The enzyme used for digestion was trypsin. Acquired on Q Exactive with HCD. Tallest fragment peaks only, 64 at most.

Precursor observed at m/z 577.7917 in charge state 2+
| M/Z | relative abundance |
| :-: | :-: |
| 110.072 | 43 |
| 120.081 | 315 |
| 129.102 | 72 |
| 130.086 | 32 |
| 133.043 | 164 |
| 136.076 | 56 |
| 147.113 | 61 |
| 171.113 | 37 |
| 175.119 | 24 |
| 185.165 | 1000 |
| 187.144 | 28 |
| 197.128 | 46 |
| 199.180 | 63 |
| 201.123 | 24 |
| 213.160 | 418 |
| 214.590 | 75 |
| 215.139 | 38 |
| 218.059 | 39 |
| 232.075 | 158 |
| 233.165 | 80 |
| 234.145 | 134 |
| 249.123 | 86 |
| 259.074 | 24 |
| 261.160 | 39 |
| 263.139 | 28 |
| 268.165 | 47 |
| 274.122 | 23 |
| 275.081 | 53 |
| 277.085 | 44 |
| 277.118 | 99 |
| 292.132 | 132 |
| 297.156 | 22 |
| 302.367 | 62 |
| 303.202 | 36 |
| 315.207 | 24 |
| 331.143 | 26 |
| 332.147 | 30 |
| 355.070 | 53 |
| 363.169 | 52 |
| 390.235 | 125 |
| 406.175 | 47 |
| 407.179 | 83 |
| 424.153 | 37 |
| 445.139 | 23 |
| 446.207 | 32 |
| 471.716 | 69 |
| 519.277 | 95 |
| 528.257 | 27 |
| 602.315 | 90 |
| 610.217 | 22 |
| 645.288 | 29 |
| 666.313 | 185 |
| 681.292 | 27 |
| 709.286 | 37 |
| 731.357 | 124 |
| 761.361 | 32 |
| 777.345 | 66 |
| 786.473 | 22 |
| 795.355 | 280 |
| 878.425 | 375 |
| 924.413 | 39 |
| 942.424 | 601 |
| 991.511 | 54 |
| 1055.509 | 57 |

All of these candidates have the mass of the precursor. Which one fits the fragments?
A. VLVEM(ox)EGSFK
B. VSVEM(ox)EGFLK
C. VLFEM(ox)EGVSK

The answer is C. Matched ions (b and y): 6 for A, 3 for B and 11 for C.

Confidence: 99%
Assigned peaks:
185.165 a2
942.424 y8
213.160 b2
878.425 y8-64
120.081 F immonium
795.355 y7
666.313 y6
234.145 y2
390.235 y4
731.357 y7-64
277.118 internal-FE
519.277 y5
602.315 y6-64
249.123 internal-FE-28
233.165 internal-LF-28
129.102 y1-18
471.716 y8^2+
777.345 y7-18
147.113 y1
1055.509 y9
991.511 y9-64
277.085 internal-EM(ox)
924.413 y8-18
261.160 internal-LF
424.153 internal-FEM(ox)
130.086 y1-17
528.257 y9^2+
259.074 internal-EM(ox)-18
315.207 y3-18